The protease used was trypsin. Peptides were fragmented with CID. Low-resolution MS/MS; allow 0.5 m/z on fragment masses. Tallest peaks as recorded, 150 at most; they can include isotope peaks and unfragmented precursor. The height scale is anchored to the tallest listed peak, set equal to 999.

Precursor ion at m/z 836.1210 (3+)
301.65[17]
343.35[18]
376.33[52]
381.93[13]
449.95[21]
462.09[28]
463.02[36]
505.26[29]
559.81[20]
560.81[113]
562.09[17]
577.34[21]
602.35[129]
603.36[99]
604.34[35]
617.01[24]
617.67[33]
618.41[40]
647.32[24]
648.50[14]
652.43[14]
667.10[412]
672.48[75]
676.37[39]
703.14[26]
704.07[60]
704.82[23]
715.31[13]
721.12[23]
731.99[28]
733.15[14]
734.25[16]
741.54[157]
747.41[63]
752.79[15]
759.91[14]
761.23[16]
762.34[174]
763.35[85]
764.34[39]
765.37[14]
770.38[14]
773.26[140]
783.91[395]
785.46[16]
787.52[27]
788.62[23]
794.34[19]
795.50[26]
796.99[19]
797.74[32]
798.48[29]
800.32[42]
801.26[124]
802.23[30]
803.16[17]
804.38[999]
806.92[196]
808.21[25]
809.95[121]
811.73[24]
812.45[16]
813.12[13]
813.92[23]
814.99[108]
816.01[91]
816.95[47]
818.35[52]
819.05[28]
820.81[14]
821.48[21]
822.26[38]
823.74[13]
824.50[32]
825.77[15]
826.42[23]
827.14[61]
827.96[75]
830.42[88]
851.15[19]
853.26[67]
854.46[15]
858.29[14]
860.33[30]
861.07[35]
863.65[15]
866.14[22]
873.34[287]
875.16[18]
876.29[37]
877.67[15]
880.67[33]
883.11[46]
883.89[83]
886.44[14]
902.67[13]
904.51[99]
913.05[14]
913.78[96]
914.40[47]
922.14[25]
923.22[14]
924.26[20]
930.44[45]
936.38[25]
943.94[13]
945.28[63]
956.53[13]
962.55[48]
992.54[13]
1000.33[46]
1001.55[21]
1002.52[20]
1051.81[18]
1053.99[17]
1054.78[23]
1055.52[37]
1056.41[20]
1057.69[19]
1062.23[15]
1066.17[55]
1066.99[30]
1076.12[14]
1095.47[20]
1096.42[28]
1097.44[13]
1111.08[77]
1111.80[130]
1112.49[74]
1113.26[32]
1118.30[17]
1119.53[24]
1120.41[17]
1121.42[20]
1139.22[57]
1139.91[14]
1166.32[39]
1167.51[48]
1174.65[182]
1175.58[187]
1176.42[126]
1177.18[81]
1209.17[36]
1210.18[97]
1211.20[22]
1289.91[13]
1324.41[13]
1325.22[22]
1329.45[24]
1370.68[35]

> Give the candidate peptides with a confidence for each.
[+229.1629]-SSGGEDLSPDVK[+229.1629]EELEK[+229.1629] (0.99)

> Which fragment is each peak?
  505.26 y2
  618.41 y3
  747.41 y4
  667.10 y7^2
  773.26 y9^2
  873.34 y11^2
  647.32 b5
  762.34 b6
  962.55 b8
  1174.65 b10
  806.92 b12-18^2
  830.42 precursor-18^3
  763.35 b6 13C

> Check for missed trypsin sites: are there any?
1 left uncut: after K12.

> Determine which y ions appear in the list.
y2, y3, y4, y7, y9 and y11.